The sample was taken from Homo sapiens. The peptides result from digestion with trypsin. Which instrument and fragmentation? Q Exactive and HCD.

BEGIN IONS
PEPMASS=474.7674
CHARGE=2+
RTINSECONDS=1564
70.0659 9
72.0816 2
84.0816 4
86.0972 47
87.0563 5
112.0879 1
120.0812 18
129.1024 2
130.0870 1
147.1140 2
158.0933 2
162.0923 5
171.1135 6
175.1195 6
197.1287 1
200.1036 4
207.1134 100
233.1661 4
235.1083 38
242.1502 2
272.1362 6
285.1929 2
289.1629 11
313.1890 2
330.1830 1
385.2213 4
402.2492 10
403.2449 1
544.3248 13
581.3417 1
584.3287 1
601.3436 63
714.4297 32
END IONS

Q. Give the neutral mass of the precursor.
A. 947.520 Da [(m/z − 1.00728) × 2].

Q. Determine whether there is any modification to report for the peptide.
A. Negative.

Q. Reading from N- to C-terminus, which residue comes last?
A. R = arginine.

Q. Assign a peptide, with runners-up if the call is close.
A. SFLGAALGGR
Certainty: high
Next best: none in contention

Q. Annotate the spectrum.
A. 86.0972 L/I immonium, 112.0879 R-NH3 immonium, 120.0812 F immonium, 158.0933 y1-NH3, 171.1135 int. LG, 175.1195 y1, 200.1036 int. GAA, 207.1134 a2, 235.1083 b2, 242.1502 int. LGA, 272.1362 y3-NH3, 289.1629 y3, 313.1890 int. LGAA, 330.1830 b3-H2O, 385.2213 y4-NH3, 402.2492 y4, 544.3248 y6, 601.3436 y7, 714.4297 y8

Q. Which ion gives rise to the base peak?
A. Peak m/z 207.1134 -> a2: the first 2 residues (SF), charge 1+, minus CO.

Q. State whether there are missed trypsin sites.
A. None present.

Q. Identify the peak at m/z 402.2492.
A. mz=402.2492; ion=y4; description=the last 4 residues (LGGR), charge 1+

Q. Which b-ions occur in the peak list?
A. b2.